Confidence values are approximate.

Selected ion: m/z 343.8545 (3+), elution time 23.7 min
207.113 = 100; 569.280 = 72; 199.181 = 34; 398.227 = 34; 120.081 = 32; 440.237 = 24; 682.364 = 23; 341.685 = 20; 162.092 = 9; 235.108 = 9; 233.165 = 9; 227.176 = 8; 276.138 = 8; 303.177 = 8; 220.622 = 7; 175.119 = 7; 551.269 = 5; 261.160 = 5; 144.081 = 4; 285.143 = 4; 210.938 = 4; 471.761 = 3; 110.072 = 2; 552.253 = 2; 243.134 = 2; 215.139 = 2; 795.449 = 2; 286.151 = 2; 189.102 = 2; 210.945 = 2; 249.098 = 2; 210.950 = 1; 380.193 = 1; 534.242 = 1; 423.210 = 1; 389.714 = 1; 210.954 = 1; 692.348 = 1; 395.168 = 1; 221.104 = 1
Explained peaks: 175.119 is y1 +R | 303.177 is y2 +Q | 440.237 is y3 +H | 220.622 is y3++ | 569.280 is y4 +E | 285.143 is y4++ | 682.364 is y5 +I | 341.685 is y5++ | 795.449 is y6 +L | 398.227 is y6++ | 471.761 is y7++ +F | 235.108 is b2 +SF | 286.151 is y2-NH3 | 423.210 is y3-NH3 | 551.269 is y4-H2O | 552.253 is y4-NH3 | 276.138 is y4-H2O++ | 389.714 is y6-NH3++ | 207.113 is a2 | 199.181 is int LI-CO | 215.139 is int IE-CO | 227.176 is int LI | 233.165 is int FL-CO | 243.134 is int IE | 261.160 is int FL | 380.193 is int IEH | 395.168 is int EHQ | 110.072 is immonium H | 120.081 is immonium F
Candidates, best first:
1) SFLIEHQR: very high
Modified residues: none | Elemental formula: C46H72N14O13 | Calculated mass: 1028.5403 Da | Matched intensity: 94% | Bonds covered: 7 of 7 | Precursor neutral mass: 1028.542 Da

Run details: The material is from Homo sapiens. Fragmentation was carried out by HCD.